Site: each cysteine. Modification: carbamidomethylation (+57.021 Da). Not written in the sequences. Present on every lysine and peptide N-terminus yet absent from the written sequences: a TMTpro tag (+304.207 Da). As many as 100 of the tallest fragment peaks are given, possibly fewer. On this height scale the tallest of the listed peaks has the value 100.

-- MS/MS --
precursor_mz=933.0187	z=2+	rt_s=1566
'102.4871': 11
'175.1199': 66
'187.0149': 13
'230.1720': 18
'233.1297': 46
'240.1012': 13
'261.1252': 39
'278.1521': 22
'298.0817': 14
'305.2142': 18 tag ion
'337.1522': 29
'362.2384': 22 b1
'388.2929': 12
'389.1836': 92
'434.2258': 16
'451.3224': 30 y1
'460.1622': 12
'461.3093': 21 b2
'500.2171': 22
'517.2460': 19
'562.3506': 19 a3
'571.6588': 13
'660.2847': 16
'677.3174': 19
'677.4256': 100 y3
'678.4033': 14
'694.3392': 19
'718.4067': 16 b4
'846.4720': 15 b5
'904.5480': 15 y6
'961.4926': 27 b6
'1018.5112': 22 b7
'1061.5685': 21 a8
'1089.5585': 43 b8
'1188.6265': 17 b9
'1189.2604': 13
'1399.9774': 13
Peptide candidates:
1. GVEQQDGAVPEK - 0.99
Precursor mass error: +2.2 ppm
Backbone bonds with an ion: 9 of 11
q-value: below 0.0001
From protein: Microtubule-associated protein 1A (Map1a, Q9QYR6)

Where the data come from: The sample originates from Mus musculus. Experimental condition: material: medial prefrontal cortex. Proteins were cut into peptides with trypsin. Spectra were acquired on Orbitrap Fusion Lumos.